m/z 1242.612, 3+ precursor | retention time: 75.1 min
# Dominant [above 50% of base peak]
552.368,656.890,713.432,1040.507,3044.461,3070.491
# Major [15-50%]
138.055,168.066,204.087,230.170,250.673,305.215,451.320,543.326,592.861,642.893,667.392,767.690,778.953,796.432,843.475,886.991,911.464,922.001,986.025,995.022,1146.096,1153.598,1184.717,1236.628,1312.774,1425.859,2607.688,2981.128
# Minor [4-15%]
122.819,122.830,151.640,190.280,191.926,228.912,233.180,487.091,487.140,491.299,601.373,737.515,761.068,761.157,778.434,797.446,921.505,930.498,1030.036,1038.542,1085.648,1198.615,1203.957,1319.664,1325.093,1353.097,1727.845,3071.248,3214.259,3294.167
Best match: [+304.2071]-K[+304.2071]SSSSVQLMESSESTNTT[+79.9663]IEDEDTK[+304.2071] - very likely, 90%; alternatively [+304.2071]-K[+304.2071]SSSSVQLMESSESTNT[+79.9663]TIEDEDTK[+304.2071] - long shot, 5%
The fragments leave the site open.
PTMs: a TMTpro tag on the N-terminus, a TMTpro tag on K1, phosphorylation on T18 and a TMTpro tag on K25; Calculated monoisotopic mass: 3724.8060 Da; Measured neutral mass: 3724.814 Da; Residues the ladder does not order: T15-N16, T17-T18
Peak annotations, assuming the first: 305.215 is whole tag, 451.320 is y1, 491.299 is b4-NH3++, 543.326 is b5++, 552.368 is y2, 592.861 is b6++, 656.890 is b7++, 667.392 is y3, 713.432 is b8++, 737.515 is b1, 778.434 is y4-H2O, 778.953 is b9++, 796.432 is y4, 843.475 is b10++, 886.991 is b11++, 911.464 is y5, 921.505 is b12-H2O++, 922.001 is b12-NH3++, 930.498 is b12++, 986.025 is b13-H2O++, 995.022 is b13++, 1030.036 is b14-NH3++, 1038.542 is b14++, 1040.507 is y6, 1085.648 is b5, 1146.096 is b16++, 1153.598 is y7, 1184.717 is b6, 1312.774 is b7, 1425.859 is b8

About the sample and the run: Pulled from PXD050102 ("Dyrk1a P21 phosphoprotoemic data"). Origin (species): Mus musculus. Sample details: material: whole brain; time: postnatal day 21; extract: phosphopeptide immunoaffinity enrichment. Proteolytic enzyme: trypsin. Mass spectrometer: Orbitrap Fusion. Fragmentation method: HCD.